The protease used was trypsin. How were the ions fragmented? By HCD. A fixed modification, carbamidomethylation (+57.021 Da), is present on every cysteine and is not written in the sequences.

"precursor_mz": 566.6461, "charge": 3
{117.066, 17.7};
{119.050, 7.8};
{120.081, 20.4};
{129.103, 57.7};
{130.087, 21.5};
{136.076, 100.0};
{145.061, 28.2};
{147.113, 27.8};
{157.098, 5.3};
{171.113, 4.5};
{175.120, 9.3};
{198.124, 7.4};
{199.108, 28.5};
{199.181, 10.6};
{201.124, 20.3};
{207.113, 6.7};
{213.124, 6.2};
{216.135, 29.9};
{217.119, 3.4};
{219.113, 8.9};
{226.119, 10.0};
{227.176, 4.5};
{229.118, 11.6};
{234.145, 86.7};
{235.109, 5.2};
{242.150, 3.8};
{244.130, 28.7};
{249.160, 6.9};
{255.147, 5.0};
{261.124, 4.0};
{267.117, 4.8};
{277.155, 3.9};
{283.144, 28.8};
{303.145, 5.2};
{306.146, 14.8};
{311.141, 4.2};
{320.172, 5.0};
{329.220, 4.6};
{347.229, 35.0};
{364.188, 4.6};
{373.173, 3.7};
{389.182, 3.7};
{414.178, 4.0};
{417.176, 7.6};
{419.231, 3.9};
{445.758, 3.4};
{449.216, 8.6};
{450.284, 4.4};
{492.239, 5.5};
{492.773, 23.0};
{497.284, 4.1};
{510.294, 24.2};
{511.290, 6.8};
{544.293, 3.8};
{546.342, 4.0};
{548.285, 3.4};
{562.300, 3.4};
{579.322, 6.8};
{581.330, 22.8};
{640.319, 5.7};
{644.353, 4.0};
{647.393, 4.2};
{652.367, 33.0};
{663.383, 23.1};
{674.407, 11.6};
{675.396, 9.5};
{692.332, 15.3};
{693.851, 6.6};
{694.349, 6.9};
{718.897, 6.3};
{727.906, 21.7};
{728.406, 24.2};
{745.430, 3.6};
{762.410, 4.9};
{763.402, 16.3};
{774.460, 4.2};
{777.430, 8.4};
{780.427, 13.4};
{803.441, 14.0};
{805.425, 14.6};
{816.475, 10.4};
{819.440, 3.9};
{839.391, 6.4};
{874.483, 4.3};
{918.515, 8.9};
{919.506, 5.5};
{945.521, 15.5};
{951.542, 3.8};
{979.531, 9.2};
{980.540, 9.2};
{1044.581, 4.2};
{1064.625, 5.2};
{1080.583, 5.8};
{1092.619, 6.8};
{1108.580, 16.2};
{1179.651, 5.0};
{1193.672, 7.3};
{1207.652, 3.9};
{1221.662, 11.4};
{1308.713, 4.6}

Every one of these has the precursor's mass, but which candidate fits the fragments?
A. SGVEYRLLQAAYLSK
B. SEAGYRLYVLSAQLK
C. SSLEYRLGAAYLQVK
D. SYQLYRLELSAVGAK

(A)
b and y ions that find a matching peak: 15 for A, 1 for B, 1 for C and 2 for D.

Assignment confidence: confident
Assigned peaks: 117.066 a2 | 129.103 y1-H2O | 130.087 y1-NH3 | 136.076 imm. Y | 145.061 b2 | 147.113 y1 | 157.098 internal-GV | 199.181 internal-LL-CO | 201.124 internal-LS | 207.113 internal-AY-CO | 216.135 a3 | 217.119 y2-NH3 | 226.119 b3-H2O | 227.176 internal-LL | 229.118 internal-VE | 234.145 y2 | 235.109 internal-AY | 242.150 internal-LQ | 244.130 b3 | 249.160 internal-YL-CO | 277.155 internal-YL | 306.146 internal-AAY | 320.172 internal-YR | 329.220 y3-H2O | 347.229 y3 | 364.188 internal-YLS | 373.173 b4 | 419.231 internal-AAYL | 449.216 internal-EYR | 510.294 y4 | 546.342 internal-YRLL | 548.285 internal-VEYR | 562.300 internal-EYRL | 581.330 y5 | 652.367 y6 | 663.383 y11^2 | 692.332 b6 | 718.897 y12-H2O^2 | 727.906 y12^2 | 728.406 y12^2 iso1 | 762.410 y7-H2O | 763.402 y7-NH3 | 777.430 a7 | 780.427 y7 | 805.425 b7 | 918.515 b8